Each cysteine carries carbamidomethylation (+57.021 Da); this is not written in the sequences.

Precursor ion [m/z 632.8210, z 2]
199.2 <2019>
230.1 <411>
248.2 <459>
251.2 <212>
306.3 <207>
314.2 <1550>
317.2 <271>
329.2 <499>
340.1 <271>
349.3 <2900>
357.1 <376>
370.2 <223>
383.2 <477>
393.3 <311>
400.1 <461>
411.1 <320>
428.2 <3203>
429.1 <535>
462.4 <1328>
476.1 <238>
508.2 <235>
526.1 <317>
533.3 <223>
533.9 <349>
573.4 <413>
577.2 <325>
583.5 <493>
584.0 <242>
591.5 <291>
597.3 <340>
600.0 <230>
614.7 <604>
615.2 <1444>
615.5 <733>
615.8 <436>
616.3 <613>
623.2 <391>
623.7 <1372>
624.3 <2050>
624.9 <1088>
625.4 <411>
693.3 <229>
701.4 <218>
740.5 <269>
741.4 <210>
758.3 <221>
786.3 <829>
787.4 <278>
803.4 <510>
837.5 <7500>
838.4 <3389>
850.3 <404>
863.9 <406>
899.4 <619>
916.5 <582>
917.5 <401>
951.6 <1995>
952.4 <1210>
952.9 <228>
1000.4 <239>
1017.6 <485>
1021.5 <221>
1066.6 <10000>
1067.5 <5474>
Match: VVDNPDYITTK
Est. probability: 99%
PTMs: none; Monoisotopic mass: 1263.6347 Da; Precursor error: -5.7 ppm; Intensity explained: 75%; Cleavages seen: 7 of 10; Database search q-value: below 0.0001; Source protein: Delta(24(24(1)))-sterol reductase (AB1Y20_011163, A0AB34IMC7); Residues: 393-403; Species: Prymnesium parvum; Neutral mass: 1263.627 Da; Residues whose order the peaks leave open: D6-Y7, T10-K11
Fragment ions:
- 199.2: b2
- 230.1: y2-H2O
- 248.2: y2
- 314.2: b3
- 349.3: y3
- 411.1: b4-NH3
- 428.2: b4
- 429.1: b4+i
- 462.4: y4
- 508.2: b5-NH3
- 623.2: b6-NH3
- 623.7: prec-H2O^2
- 740.5: y6
- 786.3: b7-NH3
- 787.4: b7-NH3+i
- 803.4: b7
- 837.5: y7
- 838.4: y7+i
- 899.4: b8-NH3
- 916.5: b8
- 917.5: b8+i
- 951.6: y8
- 952.4: y8+i
- 1000.4: b9-NH3
- 1017.6: b9
- 1066.6: y9
- 1067.5: y9+i

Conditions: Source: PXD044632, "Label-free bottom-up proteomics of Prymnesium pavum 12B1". The sample analysed here came from Prymnesium parvum. Recorded for this sample: strain: 12B1; material: lyophilized cell pellet; extract: tryptic peptides (urea/SDS lysate). enzyme=trypsin. Spectra were recorded on Orbitrap Fusion using CID fragmentation. MS2 resolution: low (0.5 m/z tolerance).